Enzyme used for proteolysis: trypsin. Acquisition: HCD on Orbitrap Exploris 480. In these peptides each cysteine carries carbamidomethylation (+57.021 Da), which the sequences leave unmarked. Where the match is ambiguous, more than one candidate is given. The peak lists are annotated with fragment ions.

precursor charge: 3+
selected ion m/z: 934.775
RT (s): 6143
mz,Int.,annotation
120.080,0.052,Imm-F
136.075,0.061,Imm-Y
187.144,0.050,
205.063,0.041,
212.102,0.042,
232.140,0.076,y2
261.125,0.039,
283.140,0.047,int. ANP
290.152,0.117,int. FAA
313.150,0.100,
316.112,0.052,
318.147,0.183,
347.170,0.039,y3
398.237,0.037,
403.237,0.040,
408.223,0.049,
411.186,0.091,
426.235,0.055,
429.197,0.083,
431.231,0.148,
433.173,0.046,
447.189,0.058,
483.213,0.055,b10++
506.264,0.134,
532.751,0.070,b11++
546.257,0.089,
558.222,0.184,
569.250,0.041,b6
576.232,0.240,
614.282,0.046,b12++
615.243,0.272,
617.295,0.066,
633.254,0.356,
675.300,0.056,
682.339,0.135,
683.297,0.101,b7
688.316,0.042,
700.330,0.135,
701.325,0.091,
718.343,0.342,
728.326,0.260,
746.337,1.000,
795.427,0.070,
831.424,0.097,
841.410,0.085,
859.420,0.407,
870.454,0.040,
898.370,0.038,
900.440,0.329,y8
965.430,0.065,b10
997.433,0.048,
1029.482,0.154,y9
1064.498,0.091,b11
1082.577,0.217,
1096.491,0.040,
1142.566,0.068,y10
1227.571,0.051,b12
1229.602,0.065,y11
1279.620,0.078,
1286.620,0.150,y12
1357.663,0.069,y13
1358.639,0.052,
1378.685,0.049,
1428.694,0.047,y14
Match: MGAHTANPGQVYFAAGSLEPEDIVDGR - firm, 99%
Modified residues: none | Theoretical neutral mass: 2801.3079 Da | Explained intensity: 24% | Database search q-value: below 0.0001